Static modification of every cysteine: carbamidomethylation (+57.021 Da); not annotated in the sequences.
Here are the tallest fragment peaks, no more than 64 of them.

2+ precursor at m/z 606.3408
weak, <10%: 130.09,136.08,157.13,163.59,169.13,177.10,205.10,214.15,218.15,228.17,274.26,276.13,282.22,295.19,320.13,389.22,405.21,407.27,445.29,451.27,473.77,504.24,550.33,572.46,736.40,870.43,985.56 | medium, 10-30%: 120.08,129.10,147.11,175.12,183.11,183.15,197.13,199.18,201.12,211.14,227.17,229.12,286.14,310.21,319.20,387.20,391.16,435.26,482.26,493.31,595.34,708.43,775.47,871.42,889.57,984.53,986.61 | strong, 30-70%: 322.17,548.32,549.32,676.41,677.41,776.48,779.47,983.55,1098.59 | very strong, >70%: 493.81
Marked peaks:
| m/z | ion |
|---|---|
| 147.11 | y_1+ +K |
| 218.15 | y_2+ +A |
| 319.20 | y_3+ +T |
| 482.26 | y_4+ +Y |
| 595.34 | y_5+ +L |
| 708.43 | y_6+ +I |
| 779.47 | y_7+ +A |
| 983.55 | y_9+ +GF |
| 1098.59 | y_10+ +D |
| 229.12 | b_2+ +ID |
| 286.14 | b_3+ +G |
| 504.24 | b_5+ +FA |
| 129.10 | y_1-H2O+ |
| 130.09 | y_1-NH3+ |
| 201.12 | a_2+ |
| 276.13 | int. GFA |
| 320.13 | int. DGF |
| 389.22 | int. GFAI |
| 391.16 | int. DGFA |
| 120.08 | imm. F |
| 136.08 | imm. Y |
Best match: IDGFAILYTAK
Confidence: 0.90
Modifications: none
Molecular formula: C58H90N12O16
Intensity explained: 35%
Backbone bonds with an ion: 10 of 10
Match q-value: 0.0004
Organism: Caenorhabditis elegans
Observed mass: 1210.667 Da

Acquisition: Sample organism: Caenorhabditis elegans. The sample: material: embryos; treatment: heat stress (26 °C); extract: GFP-Trap immunoprecipitation. Enzyme used for proteolysis: trypsin. Peptides were fragmented with HCD and the spectra were recorded on Orbitrap Exploris 480.